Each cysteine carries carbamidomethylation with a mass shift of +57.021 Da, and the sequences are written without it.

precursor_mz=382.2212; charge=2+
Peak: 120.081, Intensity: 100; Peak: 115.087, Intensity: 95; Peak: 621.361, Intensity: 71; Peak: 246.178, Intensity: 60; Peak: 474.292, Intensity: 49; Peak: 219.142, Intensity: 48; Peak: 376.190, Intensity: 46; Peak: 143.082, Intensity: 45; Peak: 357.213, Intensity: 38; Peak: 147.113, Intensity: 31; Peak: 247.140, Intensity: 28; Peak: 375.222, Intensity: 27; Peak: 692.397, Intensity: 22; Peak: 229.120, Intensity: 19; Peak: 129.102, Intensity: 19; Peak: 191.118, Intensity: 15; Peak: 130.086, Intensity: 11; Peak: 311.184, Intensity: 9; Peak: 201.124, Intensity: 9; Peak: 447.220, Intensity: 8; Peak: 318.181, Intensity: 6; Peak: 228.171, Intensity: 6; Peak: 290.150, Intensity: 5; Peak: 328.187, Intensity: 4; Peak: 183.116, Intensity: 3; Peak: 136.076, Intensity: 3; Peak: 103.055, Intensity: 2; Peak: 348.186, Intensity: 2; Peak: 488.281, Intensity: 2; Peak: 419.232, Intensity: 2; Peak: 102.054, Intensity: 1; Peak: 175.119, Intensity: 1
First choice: AAFVEVK (confident)
PTMs: none
Bond coverage: 6 of 6
From protein: Carbonic anhydrase 6 (CA6, P23280)
Residues: 163-169
Species: Homo sapiens
Neutral mass: 762.428 Da
Stretches of unproven order: none
Peak identities: 102.05: E immonium, 115.09: a2, 120.08: F immonium, 129.10: y1-H2O, 130.09: y1-NH3, 143.08: b2, 147.11: y1, 201.12: internal VE-CO, 228.17: y2-H2O, 229.12: internal VE, 246.18: y2, 290.15: b3, 311.18: y5++, 318.18: internal AFV, 328.19: internal VEV, 357.21: y3-H2O, 375.22: y3, 376.19: internal FVE, 447.22: internal AFVE, 474.29: y4, 621.36: y5, 692.40: y6

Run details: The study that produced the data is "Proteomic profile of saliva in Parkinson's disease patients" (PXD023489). Sample origin: Homo sapiens. Sample details: material: saliva. Proteolysis was carried out with trypsin. Acquired on Q Exactive.